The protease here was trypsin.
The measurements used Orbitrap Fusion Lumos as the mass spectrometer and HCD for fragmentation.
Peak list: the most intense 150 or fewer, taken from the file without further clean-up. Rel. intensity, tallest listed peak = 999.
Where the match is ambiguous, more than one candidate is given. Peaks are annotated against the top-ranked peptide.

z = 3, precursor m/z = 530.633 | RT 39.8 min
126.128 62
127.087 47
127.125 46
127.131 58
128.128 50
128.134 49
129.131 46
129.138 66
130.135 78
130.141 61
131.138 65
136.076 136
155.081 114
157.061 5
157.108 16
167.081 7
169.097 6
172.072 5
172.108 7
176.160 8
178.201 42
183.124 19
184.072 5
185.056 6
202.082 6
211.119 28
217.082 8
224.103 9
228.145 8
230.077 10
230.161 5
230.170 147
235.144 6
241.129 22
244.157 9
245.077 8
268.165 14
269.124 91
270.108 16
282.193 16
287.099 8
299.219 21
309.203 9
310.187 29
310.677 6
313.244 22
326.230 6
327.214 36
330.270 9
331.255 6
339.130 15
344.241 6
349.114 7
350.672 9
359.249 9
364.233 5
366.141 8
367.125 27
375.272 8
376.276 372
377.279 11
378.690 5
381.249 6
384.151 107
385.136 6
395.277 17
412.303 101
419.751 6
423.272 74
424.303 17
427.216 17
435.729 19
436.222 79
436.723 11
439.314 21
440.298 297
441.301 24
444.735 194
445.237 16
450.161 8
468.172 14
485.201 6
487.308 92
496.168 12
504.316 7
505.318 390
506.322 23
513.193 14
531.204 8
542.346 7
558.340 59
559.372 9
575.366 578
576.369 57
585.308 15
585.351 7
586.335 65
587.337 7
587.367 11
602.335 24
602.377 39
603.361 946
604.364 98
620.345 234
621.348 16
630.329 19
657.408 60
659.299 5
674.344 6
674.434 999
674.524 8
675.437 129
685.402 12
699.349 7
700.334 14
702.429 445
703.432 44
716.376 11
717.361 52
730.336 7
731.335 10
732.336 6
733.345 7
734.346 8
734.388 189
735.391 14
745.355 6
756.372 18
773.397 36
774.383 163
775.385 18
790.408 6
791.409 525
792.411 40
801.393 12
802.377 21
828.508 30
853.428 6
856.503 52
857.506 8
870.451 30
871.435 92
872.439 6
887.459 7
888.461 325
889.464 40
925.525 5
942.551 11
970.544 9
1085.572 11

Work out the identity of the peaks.
376.276 = y1 | 505.318 = y2 | 620.345 = y3 | 310.677 = y3^2 | 734.388 = y4 | 791.409 = y5 | 888.461 = y6 | 444.735 = y6^2 | 228.145 = b2 | 327.214 = b3 | 440.298 = b4 | 603.361 = b5 | 702.429 = b6 | 856.503 = b8 | 970.544 = b9 | 1085.572 = b10 | 359.249 = y1-17 | 487.308 = y2-18 | 244.157 = y2-18^2 | 602.335 = y3-18 | 716.376 = y4-18 | 717.361 = y4-17 | 773.397 = y5-18 | 774.383 = y5-17 | 870.451 = y6-18 | 871.435 = y6-17 | 435.729 = y6-18^2 | 436.222 = y6-17^2 | 211.119 = b2-17 | 309.203 = b3-18 | 310.187 = b3-17 | 423.272 = b4-17 | 585.351 = b5-18 | 586.335 = b5-17 | 685.402 = b6-17 | 419.751 = b8-18^2 | 299.219 = a3 | 412.303 = a4 | 575.366 = a5 | 674.434 = a6 | 828.508 = a8 | 942.551 = a9 | 127.087 = int PG-28 | 155.081 = int PG | 172.072 = int GN | 202.082 = int ND-28 | 217.082 = int DE-28 | 230.077 = int ND | 245.077 = int DE | 269.124 = int PGN | 287.099 = int GND | 384.151 = int PGND | 513.193 = int PGNDE | 136.076 = immonium Y | 230.170 = whole tag | 126.128 = reporter ion | 127.125 = reporter ion | 127.131 = reporter ion | 128.128 = reporter ion | 128.134 = reporter ion | 129.131 = reporter ion | 129.138 = reporter ion | 130.135 = reporter ion | 130.141 = reporter ion | 131.138 = reporter ion | 377.279 = y1+i | 436.723 = y6-17^2+i | 441.301 = b4+i | 445.237 = y6^2+i | 506.322 = y2+i | 576.369 = a5+i | 587.337 = b5-17+i | 604.364 = b5+i | 621.348 = y3+i | 675.437 = a6+i | 703.432 = b6+i | 735.391 = y4+i | 775.385 = y5-17+i | 792.411 = y5+i | 857.506 = b8+i | 872.439 = y6-17+i | 889.464 = y6+i

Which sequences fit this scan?
RAVLYVPGNDEK(tmt)
Chance of being right: 0.99

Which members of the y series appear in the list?
y1, y2, y3, y4, y5 and y6.

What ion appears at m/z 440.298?
m/z 440.298 corresponds to b4, i.e. the first 4 residues (RAVL), charge 1+.

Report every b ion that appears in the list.
b2, b3, b4, b5, b6, b8, b9 and b10.

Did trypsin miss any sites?
The number of missed sites is 1: after R1.